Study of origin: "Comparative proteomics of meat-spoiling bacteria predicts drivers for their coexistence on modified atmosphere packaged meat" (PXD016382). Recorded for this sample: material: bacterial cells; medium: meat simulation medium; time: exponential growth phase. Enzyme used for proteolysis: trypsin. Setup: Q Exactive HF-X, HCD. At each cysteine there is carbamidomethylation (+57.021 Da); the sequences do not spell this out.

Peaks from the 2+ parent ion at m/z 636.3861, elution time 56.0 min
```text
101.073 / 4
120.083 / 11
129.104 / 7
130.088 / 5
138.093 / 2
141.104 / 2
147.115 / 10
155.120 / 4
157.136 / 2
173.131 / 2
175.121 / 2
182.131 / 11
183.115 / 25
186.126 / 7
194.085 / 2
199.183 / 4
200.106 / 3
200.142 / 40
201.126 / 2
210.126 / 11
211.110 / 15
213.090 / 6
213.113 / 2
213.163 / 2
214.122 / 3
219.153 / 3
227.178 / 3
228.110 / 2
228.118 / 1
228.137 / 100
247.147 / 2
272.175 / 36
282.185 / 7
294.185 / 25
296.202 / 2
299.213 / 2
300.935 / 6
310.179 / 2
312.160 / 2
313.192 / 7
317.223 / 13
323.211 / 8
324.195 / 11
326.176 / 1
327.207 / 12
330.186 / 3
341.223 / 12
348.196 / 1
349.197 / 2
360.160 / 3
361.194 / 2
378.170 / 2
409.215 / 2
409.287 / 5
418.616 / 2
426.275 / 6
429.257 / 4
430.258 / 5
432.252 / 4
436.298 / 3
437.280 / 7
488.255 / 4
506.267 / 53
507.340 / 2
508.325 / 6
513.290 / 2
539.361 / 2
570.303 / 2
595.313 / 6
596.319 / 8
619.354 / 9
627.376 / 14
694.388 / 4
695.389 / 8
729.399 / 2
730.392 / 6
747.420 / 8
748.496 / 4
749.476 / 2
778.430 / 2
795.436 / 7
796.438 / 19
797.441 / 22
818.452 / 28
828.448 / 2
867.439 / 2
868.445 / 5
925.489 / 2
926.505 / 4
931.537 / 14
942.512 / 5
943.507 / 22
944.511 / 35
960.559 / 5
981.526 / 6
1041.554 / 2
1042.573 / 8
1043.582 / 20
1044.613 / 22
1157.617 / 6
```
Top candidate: QVLLAQIPDFK, 90%
Formula: C60H98N14O16
Calculated mass: 1270.7285 Da
Mass error: +22.9 ppm
Explained intensity: 55%
Order not fixed by the main ion series: Q1-V2
Marked peaks: 147.115 y1, 294.185 y2, 409.215 y3, 506.267 y4, 619.354 y5, 310.179 y5++, 747.420 y6, 818.452 y7, 931.537 y8, 1044.613 y9, 228.137 b2, 341.223 b3, 129.104 y1-H2O, 130.088 y1-NH3, 488.255 y4-H2O, 729.399 y6-H2O, 730.392 y6-NH3, 210.126 b2-H2O, 211.110 b2-NH3, 323.211 b3-H2O, 324.195 b3-NH3, 436.298 b4-H2O, 437.280 b4-NH3, 507.340 b5-H2O, 508.325 b5-NH3, 960.559 b9-H2O, 101.073 a1, 200.142 a2, 627.376 precursor-H2O++, 199.183 int(LL-CO), 200.106 int(AQ), 213.090 int(PD), 213.163 int(VL), 227.178 int(LL), 313.192 int(LAQ), 326.176 int(IPD), 360.160 int(PDF), 426.275 int(LLAQ), 120.083 Imm-F